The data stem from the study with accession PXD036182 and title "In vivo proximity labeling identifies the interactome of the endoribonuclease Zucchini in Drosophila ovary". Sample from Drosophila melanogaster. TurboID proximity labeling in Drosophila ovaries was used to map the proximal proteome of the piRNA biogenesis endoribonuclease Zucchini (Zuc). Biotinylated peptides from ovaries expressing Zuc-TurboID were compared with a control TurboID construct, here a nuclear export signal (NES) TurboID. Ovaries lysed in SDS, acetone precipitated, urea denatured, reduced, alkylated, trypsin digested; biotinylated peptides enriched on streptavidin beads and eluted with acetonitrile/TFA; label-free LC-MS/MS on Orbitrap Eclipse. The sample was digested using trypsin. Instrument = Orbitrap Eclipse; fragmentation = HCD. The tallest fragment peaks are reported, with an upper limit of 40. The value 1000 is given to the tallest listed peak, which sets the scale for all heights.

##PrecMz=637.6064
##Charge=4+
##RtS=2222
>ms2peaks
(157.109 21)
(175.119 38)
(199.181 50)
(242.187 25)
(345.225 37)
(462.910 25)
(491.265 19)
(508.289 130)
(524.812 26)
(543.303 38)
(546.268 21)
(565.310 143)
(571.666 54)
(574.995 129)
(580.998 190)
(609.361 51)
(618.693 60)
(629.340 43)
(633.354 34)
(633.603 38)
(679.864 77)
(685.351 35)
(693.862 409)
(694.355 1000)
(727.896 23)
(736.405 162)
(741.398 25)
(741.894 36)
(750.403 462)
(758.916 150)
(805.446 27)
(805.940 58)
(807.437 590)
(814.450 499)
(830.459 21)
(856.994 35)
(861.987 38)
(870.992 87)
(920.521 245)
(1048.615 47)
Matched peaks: 175.12 y1 +R, 345.23 y3 +GL, 508.29 y4 +Y, 694.36 y6 +GE, 807.44 y7 +I, 920.52 y8 +I, 1048.62 y9 +K, 524.81 y9^2, 546.27 b4, 565.31 b9^2, 629.34 b10^2 +Q, 693.86 b11^2 +E, 462.91 b11^3, 750.40 b12^2 +L, 814.45 b13^2 +K, 543.30 b13^3, 870.99 b14^2 +I, 581.00 b14^3, 618.69 b15^3 +I, 157.11 y1-H2O, 491.27 y4-NH3, 685.35 b11-NH3^2, 741.40 b12-H2O^2, 741.89 b12-NH3^2, 805.45 b13-H2O^2, 805.94 b13-NH3^2, 861.99 b14-H2O^2, 633.35 parent-NH3^4, 242.19 internal LK, 633.60 parent-NH3^4 13C
Plausible peptides: {"RPYEKARLDQELKIIGEYGLR": "secure"}
PTMs: none
Molecular formula: C114H187N33O33
Precursor error: -0.2 ppm
Bond coverage: 11 of 20
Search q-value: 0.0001
Observed mass: 2546.396 Da